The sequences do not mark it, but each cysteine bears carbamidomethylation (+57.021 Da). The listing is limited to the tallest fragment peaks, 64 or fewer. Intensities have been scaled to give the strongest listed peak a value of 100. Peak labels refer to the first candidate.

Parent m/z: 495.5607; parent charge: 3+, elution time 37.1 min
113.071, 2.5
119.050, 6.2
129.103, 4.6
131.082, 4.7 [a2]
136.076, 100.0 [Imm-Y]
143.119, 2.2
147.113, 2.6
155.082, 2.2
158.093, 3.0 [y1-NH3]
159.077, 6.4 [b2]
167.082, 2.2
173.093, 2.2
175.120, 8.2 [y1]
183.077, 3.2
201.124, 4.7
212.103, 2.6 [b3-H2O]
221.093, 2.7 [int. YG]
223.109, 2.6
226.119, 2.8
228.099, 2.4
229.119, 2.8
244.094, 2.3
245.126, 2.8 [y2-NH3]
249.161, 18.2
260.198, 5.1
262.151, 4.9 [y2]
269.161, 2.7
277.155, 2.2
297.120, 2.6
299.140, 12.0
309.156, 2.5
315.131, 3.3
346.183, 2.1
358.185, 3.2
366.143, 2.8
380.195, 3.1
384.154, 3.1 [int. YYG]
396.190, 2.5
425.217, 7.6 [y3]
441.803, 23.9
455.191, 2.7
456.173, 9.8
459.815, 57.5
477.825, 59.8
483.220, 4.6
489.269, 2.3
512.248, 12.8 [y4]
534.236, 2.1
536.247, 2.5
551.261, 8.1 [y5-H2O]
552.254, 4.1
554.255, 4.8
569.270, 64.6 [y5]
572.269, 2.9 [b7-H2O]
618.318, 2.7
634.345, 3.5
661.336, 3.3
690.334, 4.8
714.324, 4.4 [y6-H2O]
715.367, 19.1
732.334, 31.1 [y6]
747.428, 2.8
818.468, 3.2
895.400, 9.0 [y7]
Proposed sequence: ASASSSVYYGSYSR (99%)
Error: +1.6 ppm; Matched intensity: 46%; Backbone bonds with an ion: 8 of 13; Source protein: NF-kappa-B-activating protein (NKAP, Q8N5F7); Protein positions: 93-106; Measured neutral mass: 1483.660 Da; Stretches of unproven order: A1-S2, A3-V7

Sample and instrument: The origin of the sample is Homo sapiens. For these spectra the fragmentation method was HCD.